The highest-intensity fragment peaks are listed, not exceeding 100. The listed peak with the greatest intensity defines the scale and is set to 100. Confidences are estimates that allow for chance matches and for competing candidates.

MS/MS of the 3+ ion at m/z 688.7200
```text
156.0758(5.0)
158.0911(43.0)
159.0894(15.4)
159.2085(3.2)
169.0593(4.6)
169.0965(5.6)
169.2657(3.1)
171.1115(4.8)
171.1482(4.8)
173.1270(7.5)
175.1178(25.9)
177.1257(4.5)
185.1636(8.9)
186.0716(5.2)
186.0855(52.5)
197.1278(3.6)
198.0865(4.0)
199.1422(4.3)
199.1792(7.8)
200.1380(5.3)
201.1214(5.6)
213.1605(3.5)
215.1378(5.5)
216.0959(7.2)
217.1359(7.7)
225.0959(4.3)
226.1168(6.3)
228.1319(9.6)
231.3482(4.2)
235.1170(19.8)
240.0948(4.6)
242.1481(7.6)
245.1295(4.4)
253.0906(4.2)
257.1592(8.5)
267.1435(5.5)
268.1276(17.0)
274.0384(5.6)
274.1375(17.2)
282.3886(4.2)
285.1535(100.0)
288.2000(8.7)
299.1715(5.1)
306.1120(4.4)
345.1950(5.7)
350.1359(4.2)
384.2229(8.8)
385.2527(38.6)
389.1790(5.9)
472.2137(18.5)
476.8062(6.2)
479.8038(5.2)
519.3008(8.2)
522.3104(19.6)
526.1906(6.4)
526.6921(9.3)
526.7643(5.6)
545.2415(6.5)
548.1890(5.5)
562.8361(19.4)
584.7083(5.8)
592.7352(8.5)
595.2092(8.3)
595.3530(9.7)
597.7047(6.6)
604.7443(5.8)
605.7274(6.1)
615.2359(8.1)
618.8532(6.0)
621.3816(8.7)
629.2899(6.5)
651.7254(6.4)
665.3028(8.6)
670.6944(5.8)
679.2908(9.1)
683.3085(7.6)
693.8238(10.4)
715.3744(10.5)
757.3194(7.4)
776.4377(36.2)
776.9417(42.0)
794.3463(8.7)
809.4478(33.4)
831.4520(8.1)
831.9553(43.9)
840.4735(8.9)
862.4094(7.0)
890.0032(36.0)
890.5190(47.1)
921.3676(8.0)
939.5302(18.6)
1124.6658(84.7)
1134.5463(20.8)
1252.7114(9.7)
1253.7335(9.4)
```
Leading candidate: NAVVQGLEQPHGLVVHPLR selected as M+1
Chance of being right: 0.90
Other contenders: nothing close
PTMs: none
Molecular formula: C92H151N29O25
Intensity explained: 59%
Cleavages seen: 11 of 18
Organism: Homo sapiens
Precursor neutral mass: 2063.138 Da (M+1 peak)
Labelled peaks: 285.1535 b3, 1124.6658 y10, 186.0855 b2, 831.9553 y15-NH3++, 158.0911 a2, 776.9417 y14++ isotope, 385.2527 y3, 776.4377 y14++, 890.0032 y16++, 175.1178 y1, 235.1170 internal PH, 522.3104 y4, 562.8361 y10++, 939.5302 y17++, 268.1276 b3-NH3, 1252.7114 y11, 228.1319 internal VQ, 185.1636 internal LV-CO, 840.4735 y15++, 384.2229 b4, 288.2000 y2, 621.3816 y5, 257.1592 a3, 831.4520 b16-NH3++, 226.1168 internal QP, 267.1435 b3-H2O, 200.1380 internal VQ-CO, 299.1715 internal QGL, 171.1482 internal VV-CO, 171.1115 internal AV, 169.0593 b2-NH3, 199.1422 internal VV, 213.1605 internal LV

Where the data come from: Taxon: Homo sapiens. Conditions of this sample: material: monocyte culture supernatant (secretome); method: SDS-PAGE in-gel digest, nanoLC-MS/MS Q Exactive HCD, label-free. Protease: trypsin. Fragmentation was carried out by HCD.